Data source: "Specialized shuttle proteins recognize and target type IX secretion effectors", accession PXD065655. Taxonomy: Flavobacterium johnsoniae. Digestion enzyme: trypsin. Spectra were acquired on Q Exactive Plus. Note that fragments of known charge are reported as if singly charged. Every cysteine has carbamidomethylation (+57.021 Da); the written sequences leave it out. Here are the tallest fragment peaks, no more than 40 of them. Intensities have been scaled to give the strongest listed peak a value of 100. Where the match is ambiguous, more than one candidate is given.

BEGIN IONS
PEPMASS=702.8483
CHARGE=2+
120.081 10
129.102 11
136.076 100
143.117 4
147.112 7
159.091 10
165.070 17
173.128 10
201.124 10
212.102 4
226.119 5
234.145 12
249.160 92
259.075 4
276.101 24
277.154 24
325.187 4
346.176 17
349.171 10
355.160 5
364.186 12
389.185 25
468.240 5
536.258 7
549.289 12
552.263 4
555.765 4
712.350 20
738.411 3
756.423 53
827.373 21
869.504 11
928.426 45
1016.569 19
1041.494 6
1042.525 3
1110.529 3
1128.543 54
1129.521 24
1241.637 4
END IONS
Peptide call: YLSLTDYSLDSK
Confidence: high, 99%
PTMs: none
Calculated mass: 1403.6820 Da
Precursor mass error: +0.0 ppm
Peak labels:
* 147.112 = y1
* 234.145 = y2
* 349.171 = y3
* 549.289 = y5
* 712.350 = y6
* 827.373 = y7
* 928.426 = y8
* 1128.543 = y10
* 1241.637 = y11
* 277.154 = b2
* 364.186 = b3
* 129.102 = y1-H2O
* 1110.529 = y10-H2O
* 555.765 = y10-H2O++
* 346.176 = b3-H2O
* 249.160 = a2
* 173.128 = internal LS-CO
* 201.124 = internal LS
* 136.076 = Imm-Y